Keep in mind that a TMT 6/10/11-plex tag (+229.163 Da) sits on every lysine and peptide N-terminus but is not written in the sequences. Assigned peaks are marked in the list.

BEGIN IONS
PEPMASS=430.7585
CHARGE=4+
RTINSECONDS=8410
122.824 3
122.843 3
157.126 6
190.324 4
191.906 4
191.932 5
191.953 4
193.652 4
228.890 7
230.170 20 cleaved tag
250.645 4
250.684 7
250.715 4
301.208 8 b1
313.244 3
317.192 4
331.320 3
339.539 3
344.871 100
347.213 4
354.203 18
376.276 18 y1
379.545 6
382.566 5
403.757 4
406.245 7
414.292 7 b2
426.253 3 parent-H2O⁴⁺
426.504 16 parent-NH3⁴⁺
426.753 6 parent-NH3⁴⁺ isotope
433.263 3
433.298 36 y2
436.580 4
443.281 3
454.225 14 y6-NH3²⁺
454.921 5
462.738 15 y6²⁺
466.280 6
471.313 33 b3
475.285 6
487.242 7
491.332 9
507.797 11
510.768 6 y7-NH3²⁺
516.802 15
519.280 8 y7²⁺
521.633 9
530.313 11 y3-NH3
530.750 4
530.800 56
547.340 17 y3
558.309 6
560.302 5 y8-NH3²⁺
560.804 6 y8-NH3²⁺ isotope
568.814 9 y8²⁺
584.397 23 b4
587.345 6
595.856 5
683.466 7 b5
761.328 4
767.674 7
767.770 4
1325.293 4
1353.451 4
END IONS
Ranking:
1) AIGLVIPELNGK with a calcium ion in place of two protons (+37.947 Da); the site is not settled 90%

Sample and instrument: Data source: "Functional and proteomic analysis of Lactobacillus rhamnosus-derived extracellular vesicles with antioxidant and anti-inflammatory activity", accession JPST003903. The sample under study is from Lacticaseibacillus rhamnosus. The sample: strain: BS-Pro-8 (KCTC 15876BP); material: bacterial vesicles (extracellular vesicles and cell-derived vesicles, pooled); method: TMT 6-plex, nano-LC C18, Orbitrap Exploris 480; tmt channels: extracellular vesicles and cell-derived vesicles. Proteins were cut into peptides with trypsin. How were the ions fragmented? By HCD.